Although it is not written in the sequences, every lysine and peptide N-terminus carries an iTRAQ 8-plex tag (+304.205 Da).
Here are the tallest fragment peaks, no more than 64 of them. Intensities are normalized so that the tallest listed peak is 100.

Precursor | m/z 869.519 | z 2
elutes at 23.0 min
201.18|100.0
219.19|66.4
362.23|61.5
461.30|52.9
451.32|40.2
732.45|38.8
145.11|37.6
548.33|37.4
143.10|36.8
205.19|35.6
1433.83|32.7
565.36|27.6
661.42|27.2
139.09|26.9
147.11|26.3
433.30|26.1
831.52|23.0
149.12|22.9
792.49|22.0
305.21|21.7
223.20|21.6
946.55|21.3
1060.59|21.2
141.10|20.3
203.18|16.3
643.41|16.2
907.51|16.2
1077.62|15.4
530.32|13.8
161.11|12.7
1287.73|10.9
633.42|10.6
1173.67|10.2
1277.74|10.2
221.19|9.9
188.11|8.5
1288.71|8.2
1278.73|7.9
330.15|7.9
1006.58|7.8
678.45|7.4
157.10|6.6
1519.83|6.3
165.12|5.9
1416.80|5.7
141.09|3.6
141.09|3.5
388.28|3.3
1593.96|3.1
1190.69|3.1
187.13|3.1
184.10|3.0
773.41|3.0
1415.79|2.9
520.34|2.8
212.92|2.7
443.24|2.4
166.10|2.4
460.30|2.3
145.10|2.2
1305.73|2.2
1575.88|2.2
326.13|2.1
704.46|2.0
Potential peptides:
1. GVSIAVDNINK (confidence 0.99)
Backbone bonds with an ion: 10 of 10 | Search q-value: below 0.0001
Annotation: 305.21: intact tag; 362.23: b1; 433.30: a2; 451.32: y1; 461.30: b2; 520.34: a3; 530.32: b3-18; 548.33: b3; 565.36: y2; 633.42: a4; 643.41: b4-18; 661.42: b4; 678.45: y3; 704.46: a5; 732.45: b5; 792.49: y4; 831.52: b6; 907.51: y5; 946.55: b7; 1006.58: y6; 1060.59: b8; 1077.62: y7; 1173.67: b9; 1190.69: y8; 1277.74: y9; 1287.73: b10

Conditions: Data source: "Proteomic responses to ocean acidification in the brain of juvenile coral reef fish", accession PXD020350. Species: Acanthochromis polyacanthus. Sample details: material: whole brain; time: juvenile, 5 weeks old; extract: protein, tryptic peptides, SCX fractionated; mixed channels: control and elevated CO2 (short-term, long-term, inter-generational) for sensitive and tolerant parental phenotypes. Enzyme: trypsin. Instrument for these spectra: Q Exactive HF.